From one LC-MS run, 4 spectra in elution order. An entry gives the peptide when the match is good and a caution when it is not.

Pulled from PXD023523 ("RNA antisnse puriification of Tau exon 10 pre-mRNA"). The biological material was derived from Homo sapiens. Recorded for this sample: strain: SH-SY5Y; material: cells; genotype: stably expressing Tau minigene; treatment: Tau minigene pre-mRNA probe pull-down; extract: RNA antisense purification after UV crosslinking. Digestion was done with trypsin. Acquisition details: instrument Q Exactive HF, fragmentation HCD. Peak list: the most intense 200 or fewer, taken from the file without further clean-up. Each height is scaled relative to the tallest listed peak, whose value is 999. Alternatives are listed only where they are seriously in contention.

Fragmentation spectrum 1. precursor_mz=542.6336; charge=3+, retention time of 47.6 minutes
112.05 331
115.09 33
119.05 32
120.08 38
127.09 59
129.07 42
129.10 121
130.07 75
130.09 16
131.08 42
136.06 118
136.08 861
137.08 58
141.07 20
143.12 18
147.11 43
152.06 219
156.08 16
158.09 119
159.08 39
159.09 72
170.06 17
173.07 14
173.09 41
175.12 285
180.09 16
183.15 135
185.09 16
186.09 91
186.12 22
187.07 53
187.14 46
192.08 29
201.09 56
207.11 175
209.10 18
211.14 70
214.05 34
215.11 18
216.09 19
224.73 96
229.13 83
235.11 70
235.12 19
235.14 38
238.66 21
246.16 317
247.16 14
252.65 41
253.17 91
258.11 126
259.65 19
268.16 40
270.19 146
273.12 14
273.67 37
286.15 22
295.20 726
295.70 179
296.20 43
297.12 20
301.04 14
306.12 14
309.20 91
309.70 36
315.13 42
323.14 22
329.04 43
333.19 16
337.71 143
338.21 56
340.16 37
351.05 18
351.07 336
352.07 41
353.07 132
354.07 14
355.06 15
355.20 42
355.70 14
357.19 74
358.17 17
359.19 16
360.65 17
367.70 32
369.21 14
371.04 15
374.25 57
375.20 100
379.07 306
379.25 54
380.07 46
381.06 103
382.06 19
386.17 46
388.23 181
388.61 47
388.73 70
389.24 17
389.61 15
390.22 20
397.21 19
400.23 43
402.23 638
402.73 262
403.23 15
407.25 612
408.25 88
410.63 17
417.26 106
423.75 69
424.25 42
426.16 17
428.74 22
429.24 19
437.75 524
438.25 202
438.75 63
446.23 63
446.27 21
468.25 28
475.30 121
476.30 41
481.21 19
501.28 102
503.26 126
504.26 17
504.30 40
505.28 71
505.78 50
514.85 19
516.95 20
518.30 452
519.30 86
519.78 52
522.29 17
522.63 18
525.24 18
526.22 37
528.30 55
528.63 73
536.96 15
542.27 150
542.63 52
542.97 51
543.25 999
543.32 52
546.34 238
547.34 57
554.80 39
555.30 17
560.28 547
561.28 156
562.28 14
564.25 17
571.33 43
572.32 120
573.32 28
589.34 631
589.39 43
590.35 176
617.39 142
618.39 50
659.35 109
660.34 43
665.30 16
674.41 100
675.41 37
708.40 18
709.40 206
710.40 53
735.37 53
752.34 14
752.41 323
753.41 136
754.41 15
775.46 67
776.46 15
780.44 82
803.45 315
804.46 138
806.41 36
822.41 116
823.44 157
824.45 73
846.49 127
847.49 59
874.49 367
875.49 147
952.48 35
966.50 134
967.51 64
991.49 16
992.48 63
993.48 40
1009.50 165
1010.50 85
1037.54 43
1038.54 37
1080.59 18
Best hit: LRHPLGEAYATK[+43.0058]AR (90%)
Protein match: Haloacid dehalogenase-like hydrolase domain-containing protein 3 (HDHD3, Q9BSH5); Order taken from the database: L1-R2
Fragment matches: [(175.12, "y1"), (246.16, "y2"), (417.26, "y3"), (518.30, "y4"), (259.65, "y4++"), (589.34, "y5"), (752.41, "y6"), (823.44, "y7"), (952.48, "y8"), (1009.50, "y9"), (270.19, "b2"), (407.25, "b3"), (504.30, "b4"), (252.65, "b4++"), (617.39, "b5"), (309.20, "b5++"), (674.41, "b6"), (337.71, "b6++"), (803.45, "b7"), (402.23, "b7++"), (874.49, "b8"), (437.75, "b8++"), (554.80, "b10++"), (158.09, "y1-NH3"), (229.13, "y2-NH3"), (400.23, "y3-NH3"), (501.28, "y4-NH3"), (571.33, "y5-H2O"), (572.32, "y5-NH3"), (735.37, "y6-NH3"), (367.70, "y6-H2O++"), (806.41, "y7-NH3"), (991.49, "y9-H2O"), (992.48, "y9-NH3"), (253.17, "b2-NH3"), (127.09, "b2-NH3++"), (390.22, "b3-NH3"), (428.74, "b8-H2O++"), (379.25, "a3"), (589.39, "a5"), (775.46, "a7"), (846.49, "a8"), (536.96, "parent-NH3+++"), (542.63, "parent+++"), (159.08, "GE-CO internal"), (173.09, "AT internal"), (183.15, "PL-CO internal"), (187.07, "GE internal"), (201.09, "EA internal"), (207.11, "AY-CO internal"), (211.14, "PL internal"), (235.11, "AY internal"), (235.12, "HP internal"), (258.11, "GEA internal"), (268.16, "PLG internal"), (397.21, "PLGE internal"), (468.25, "PLGEA internal"), (136.08, "immonium Y"), (137.08, "immonium Y iso1"), (247.16, "y2 iso1"), (309.70, "b5++ iso1"), (338.21, "b6++ iso1"), (402.73, "b7++ iso1"), (403.23, "b7++ iso2"), (408.25, "b3 iso1"), (429.24, "b8-H2O++ iso1"), (438.25, "b8++ iso1"), (438.75, "b8++ iso2"), (519.30, "y4 iso1"), (542.97, "parent+++ iso1"), (555.30, "b10++ iso1"), (573.32, "y5-NH3 iso1"), (590.35, "y5 iso1"), (618.39, "b5 iso1"), (675.41, "b6 iso1"), (753.41, "y6 iso1"), (754.41, "y6 iso2"), (776.46, "a7 iso1"), (804.46, "b7 iso1"), (824.45, "y7 iso1"), (847.49, "a8 iso1"), (875.49, "b8 iso1"), (993.48, "y9-NH3 iso1"), (1010.50, "y9 iso1")]

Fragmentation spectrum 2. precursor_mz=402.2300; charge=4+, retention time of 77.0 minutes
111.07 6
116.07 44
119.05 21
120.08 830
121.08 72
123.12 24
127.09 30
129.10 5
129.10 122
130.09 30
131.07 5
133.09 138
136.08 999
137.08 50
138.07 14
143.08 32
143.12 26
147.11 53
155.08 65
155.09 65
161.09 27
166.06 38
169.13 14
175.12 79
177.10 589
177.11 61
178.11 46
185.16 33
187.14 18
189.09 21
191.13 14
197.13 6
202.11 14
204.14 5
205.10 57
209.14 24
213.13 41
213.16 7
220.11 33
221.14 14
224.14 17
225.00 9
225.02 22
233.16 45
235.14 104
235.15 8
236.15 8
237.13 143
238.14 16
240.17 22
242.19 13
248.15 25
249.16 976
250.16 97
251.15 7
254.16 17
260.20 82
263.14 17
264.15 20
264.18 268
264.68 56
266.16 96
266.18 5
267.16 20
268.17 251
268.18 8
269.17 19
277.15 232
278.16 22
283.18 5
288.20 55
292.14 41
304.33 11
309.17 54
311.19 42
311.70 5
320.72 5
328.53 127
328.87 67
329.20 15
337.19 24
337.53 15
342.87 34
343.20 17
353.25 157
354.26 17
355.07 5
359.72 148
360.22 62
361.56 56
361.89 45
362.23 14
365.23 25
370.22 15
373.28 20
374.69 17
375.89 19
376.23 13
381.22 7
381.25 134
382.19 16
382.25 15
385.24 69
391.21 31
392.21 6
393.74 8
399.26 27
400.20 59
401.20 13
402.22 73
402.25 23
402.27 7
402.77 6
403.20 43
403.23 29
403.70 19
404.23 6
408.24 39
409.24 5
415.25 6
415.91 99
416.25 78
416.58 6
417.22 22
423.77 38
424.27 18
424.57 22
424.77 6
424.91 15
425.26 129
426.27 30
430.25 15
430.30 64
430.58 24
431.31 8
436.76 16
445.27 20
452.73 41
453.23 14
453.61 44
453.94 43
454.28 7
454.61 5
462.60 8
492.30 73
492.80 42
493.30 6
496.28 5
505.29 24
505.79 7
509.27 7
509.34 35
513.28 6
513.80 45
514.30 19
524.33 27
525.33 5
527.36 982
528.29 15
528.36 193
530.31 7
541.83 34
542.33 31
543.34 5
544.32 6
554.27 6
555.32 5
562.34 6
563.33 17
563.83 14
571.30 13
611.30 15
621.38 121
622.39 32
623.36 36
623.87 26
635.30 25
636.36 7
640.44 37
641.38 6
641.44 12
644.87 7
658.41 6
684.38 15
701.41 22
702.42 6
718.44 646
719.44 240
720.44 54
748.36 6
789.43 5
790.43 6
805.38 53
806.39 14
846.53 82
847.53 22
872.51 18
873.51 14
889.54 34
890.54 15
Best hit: GFIYVHK[+43.0058]PPVHIR (75%) or [+43.0058]-GFIYVHKPPVHIR (5%) or other (20%)
Protein match: FACT complex subunit SSRP1 (SSRP1, Q08945)
Fragment matches under the best match: [(175.12, "y1"), (288.20, "y2"), (425.26, "y3"), (213.13, "y3++"), (524.33, "y4"), (621.38, "y5"), (311.19, "y5++"), (718.44, "y6"), (359.72, "y6++"), (889.54, "y7"), (445.27, "y7++"), (513.80, "y8++"), (342.87, "y8+++"), (563.33, "y9++"), (375.89, "y9+++"), (644.87, "y10++"), (430.25, "y10+++"), (701.41, "y11++"), (205.10, "b2"), (408.24, "y3-NH3"), (872.51, "y7-NH3"), (436.76, "y7-NH3++"), (505.29, "y8-NH3++"), (636.36, "y10-NH3++"), (177.10, "a2"), (169.13, "PV-CO internal"), (197.13, "PV internal"), (209.14, "VH-CO internal"), (235.14, "YV-CO internal"), (237.13, "VH internal"), (249.16, "IY-CO internal"), (251.15, "HI internal"), (263.14, "YV internal"), (277.15, "IY internal"), (309.17, "HK[+43.0058] internal"), (376.23, "IYV internal"), (400.20, "YVH internal"), (513.28, "IYVH internal"), (544.32, "PPVHI internal"), (571.30, "YVHK[+43.0058] internal"), (120.08, "immonium F"), (136.08, "immonium Y"), (121.08, "immonium F iso1"), (137.08, "immonium Y iso1"), (178.11, "a2 iso1"), (236.15, "YV-CO internal iso1"), (238.14, "VH internal iso1"), (250.16, "IY-CO internal iso1"), (278.16, "IY internal iso1"), (311.70, "y5++ iso1"), (343.20, "y8+++ iso1"), (360.22, "y6++ iso1"), (401.20, "YVH internal iso1"), (409.24, "y3-NH3 iso1"), (426.27, "y3 iso1"), (430.58, "y10+++ iso1"), (505.79, "y8-NH3++ iso1"), (514.30, "y8++ iso1"), (525.33, "y4 iso1"), (563.83, "y9++ iso1"), (622.39, "y5 iso1"), (719.44, "y6 iso1"), (720.44, "y6 iso2"), (873.51, "y7-NH3 iso1"), (890.54, "y7 iso1")]

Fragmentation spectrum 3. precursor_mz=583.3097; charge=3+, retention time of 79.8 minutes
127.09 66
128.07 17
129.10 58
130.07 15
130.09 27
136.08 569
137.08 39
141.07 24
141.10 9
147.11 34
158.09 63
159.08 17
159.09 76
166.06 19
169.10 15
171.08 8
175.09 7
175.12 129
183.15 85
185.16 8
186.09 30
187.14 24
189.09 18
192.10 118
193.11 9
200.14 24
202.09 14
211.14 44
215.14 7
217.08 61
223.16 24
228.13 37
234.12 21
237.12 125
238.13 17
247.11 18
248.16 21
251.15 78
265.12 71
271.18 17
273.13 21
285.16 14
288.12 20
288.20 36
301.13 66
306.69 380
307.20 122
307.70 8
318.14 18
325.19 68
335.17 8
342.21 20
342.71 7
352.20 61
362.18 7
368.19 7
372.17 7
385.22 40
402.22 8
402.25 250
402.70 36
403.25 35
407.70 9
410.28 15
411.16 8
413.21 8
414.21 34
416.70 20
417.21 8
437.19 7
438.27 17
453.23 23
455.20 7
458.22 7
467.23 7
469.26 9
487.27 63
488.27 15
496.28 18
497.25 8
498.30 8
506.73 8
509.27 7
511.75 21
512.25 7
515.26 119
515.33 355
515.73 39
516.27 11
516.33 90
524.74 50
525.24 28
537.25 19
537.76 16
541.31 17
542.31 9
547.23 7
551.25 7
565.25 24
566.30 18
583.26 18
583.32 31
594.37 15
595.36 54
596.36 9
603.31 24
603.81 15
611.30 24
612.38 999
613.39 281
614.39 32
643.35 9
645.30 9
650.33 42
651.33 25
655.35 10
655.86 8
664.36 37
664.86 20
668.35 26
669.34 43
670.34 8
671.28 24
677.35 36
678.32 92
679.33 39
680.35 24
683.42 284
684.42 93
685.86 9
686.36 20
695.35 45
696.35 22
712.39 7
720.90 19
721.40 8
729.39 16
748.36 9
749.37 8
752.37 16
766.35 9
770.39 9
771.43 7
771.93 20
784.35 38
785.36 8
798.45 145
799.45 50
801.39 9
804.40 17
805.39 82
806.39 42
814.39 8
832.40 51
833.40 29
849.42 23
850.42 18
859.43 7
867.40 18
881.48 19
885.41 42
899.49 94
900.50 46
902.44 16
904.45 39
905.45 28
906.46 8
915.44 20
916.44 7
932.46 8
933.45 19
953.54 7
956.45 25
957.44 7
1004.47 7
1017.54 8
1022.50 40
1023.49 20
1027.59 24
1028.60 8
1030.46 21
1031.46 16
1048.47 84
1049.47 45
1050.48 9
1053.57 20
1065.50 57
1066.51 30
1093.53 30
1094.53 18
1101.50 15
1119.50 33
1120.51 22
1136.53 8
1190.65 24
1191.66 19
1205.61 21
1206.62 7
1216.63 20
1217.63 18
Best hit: YTLHYK[+43.0058]TDAPLNIR (90%)
Protein match: Heat shock protein 75 kDa, mitochondrial (TRAP1, Q12931); Order taken from the database: Y1-T2
Fragment matches: [(175.12, "y1"), (288.20, "y2"), (402.25, "y3"), (515.33, "y4"), (612.38, "y5"), (306.69, "y5++"), (683.42, "y6"), (342.21, "y6++"), (798.45, "y7"), (899.49, "y8"), (685.86, "y11++"), (265.12, "b2"), (515.26, "b4"), (678.32, "b5"), (849.42, "b6"), (1065.50, "b8"), (1136.53, "b9"), (158.09, "y1-NH3"), (271.18, "y2-NH3"), (385.22, "y3-NH3"), (498.30, "y4-NH3"), (595.36, "y5-NH3"), (881.48, "y8-H2O"), (1053.57, "y9-NH3"), (1216.63, "y10-NH3"), (677.35, "y11-NH3++"), (247.11, "b2-H2O"), (497.25, "b4-H2O"), (832.40, "b6-NH3"), (416.70, "b6-NH3++"), (932.46, "b7-H2O"), (933.45, "b7-NH3"), (467.23, "b7-NH3++"), (1048.47, "b8-NH3"), (524.74, "b8-NH3++"), (1119.50, "b9-NH3"), (237.12, "a2"), (487.27, "a4"), (650.33, "a5"), (141.10, "AP-CO internal"), (169.10, "AP internal"), (183.15, "PL-CO internal"), (187.14, "TL-CO internal"), (189.09, "TD-CO internal"), (200.14, "LN-CO internal"), (211.14, "PL internal"), (215.14, "TL internal"), (217.08, "TD internal"), (223.16, "LH-CO internal"), (228.13, "LN internal"), (251.15, "LH internal"), (273.13, "HY-CO internal"), (288.12, "TDA internal"), (301.13, "HY internal"), (325.19, "PLN internal"), (335.17, "YK[+43.0058] internal"), (352.20, "TLH internal"), (414.21, "LHY internal"), (438.27, "PLNI internal"), (551.25, "YK[+43.0058]TD internal"), (136.08, "immonium Y"), (137.08, "immonium Y iso1"), (238.13, "a2 iso1"), (307.20, "y5++ iso1"), (307.70, "y5++ iso2"), (342.71, "y6++ iso1"), (403.25, "y3 iso1"), (417.21, "b6-NH3++ iso1"), (488.27, "a4 iso1"), (516.27, "b4 iso1"), (516.33, "y4 iso1"), (525.24, "b8-NH3++ iso1"), (596.36, "y5-NH3 iso1"), (613.39, "y5 iso1"), (614.39, "y5 iso2"), (651.33, "a5 iso1"), (679.33, "b5 iso1"), (684.42, "y6 iso1"), (799.45, "y7 iso1"), (833.40, "b6-NH3 iso1"), (850.42, "b6 iso1"), (900.50, "y8 iso1"), (1049.47, "b8-NH3 iso1"), (1050.48, "b8-NH3 iso2"), (1066.51, "b8 iso1"), (1120.51, "b9-NH3 iso1"), (1217.63, "y10-NH3 iso1")]

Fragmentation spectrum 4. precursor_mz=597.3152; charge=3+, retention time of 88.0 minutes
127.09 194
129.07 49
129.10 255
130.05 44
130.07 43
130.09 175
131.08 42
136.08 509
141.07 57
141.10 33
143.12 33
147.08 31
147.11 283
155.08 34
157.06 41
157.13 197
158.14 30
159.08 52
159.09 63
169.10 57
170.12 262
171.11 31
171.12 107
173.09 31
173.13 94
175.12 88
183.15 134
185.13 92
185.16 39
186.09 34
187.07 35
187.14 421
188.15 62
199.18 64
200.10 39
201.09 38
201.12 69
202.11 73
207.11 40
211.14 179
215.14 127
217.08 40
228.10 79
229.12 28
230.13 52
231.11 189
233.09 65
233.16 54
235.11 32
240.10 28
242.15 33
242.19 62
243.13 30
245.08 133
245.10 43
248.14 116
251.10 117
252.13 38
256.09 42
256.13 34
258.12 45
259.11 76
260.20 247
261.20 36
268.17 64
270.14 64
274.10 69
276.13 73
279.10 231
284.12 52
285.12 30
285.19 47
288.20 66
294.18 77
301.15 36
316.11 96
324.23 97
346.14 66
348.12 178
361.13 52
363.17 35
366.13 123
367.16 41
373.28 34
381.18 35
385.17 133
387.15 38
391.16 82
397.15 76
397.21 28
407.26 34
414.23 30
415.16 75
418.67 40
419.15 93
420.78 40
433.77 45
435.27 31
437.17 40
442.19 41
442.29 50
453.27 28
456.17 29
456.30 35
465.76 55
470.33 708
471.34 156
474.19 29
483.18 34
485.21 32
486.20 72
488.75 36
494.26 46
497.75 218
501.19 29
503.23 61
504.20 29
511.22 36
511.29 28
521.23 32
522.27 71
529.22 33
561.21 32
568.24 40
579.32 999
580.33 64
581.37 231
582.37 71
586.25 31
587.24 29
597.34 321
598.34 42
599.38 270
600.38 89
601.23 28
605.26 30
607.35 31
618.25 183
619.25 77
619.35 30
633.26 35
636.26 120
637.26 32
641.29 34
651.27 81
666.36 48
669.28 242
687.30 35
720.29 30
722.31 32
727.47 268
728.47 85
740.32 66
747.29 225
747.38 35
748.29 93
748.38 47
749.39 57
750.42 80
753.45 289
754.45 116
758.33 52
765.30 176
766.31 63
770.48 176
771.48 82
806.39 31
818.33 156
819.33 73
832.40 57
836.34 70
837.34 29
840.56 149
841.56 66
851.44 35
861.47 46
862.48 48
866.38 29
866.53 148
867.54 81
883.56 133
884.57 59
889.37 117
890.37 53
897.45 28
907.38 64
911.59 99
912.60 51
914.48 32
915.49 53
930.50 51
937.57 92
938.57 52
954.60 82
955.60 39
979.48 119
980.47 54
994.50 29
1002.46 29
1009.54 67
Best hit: QFSSADEAALK[+43.0058]EPIIK (90%)
Protein match: Methylcrotonoyl-CoA carboxylase beta chain, mitochondrial (MCCC2, Q9HCC0); Order taken from the database: Q1-F2, S4-A5
Fragment matches: [(147.11, "y1"), (260.20, "y2"), (373.28, "y3"), (187.14, "y3++"), (470.33, "y4"), (599.38, "y5"), (770.48, "y6"), (883.56, "y7"), (442.29, "y7++"), (954.60, "y8"), (276.13, "b2"), (363.17, "b3"), (521.23, "b5"), (636.26, "b6"), (765.30, "b7"), (836.34, "b8"), (907.38, "b9"), (129.10, "y1-H2O"), (130.09, "y1-NH3"), (242.19, "y2-H2O"), (581.37, "y5-H2O"), (753.45, "y6-NH3"), (866.53, "y7-NH3"), (433.77, "y7-NH3++"), (937.57, "y8-NH3"), (749.39, "y14-NH3++"), (258.12, "b2-H2O"), (259.11, "b2-NH3"), (346.14, "b3-NH3"), (503.23, "b5-H2O"), (504.20, "b5-NH3"), (618.25, "b6-H2O"), (747.29, "b7-H2O"), (818.33, "b8-H2O"), (889.37, "b9-H2O"), (1002.46, "b10-H2O"), (248.14, "a2"), (256.09, "SAD-H2O internal"), (274.10, "SAD internal"), (316.11, "ADE internal"), (324.23, "PII internal"), (361.13, "SSAD internal"), (387.15, "ADEA internal"), (414.23, "LK[+43.0058]E internal"), (453.27, "EPII internal"), (511.29, "LK[+43.0058]EP internal"), (261.20, "y2 iso1"), (471.34, "y4 iso1"), (582.37, "y5-H2O iso1"), (600.38, "y5 iso1"), (637.26, "b6 iso1"), (748.29, "b7-H2O iso1"), (754.45, "y6-NH3 iso1"), (766.31, "b7 iso1"), (771.48, "y6 iso1"), (819.33, "b8-H2O iso1"), (837.34, "b8 iso1"), (867.54, "y7-NH3 iso1"), (884.57, "y7 iso1"), (890.37, "b9-H2O iso1"), (938.57, "y8-NH3 iso1"), (955.60, "y8 iso1")]